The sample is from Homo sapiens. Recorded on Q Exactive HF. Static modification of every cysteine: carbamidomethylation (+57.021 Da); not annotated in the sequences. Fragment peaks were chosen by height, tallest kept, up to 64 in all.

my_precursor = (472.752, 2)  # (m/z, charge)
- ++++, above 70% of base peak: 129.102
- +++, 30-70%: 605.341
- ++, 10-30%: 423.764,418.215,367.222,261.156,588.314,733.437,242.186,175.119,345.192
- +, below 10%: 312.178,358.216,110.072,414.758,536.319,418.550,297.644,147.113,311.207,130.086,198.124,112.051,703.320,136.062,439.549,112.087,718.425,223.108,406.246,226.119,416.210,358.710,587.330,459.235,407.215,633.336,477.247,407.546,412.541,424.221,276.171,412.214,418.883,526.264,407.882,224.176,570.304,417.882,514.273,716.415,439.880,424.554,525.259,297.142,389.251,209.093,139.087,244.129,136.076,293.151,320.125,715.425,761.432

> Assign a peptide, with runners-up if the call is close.
IKS(ph)FKNK
How sure: 0.99

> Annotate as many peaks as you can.
147.113	y1
261.156	y2
389.251	y3
536.319	y4
703.320	y5
416.210	y6^2
242.186	b2
129.102	y1-18
130.086	y1-17
244.129	y2-17
605.341	y5-98
733.437	y6-98
367.222	y6-98^2
224.176	b2-18
311.207	b3-98
423.764	precursor-98^2

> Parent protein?
Importin subunit alpha-4 (KPNA3, O00505), residues 12 to 18.

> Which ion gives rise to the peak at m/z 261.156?
The ion y2 gives the peak at m/z 261.156; it corresponds to the last 2 residues (NK), charge 1+.

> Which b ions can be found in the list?
b2.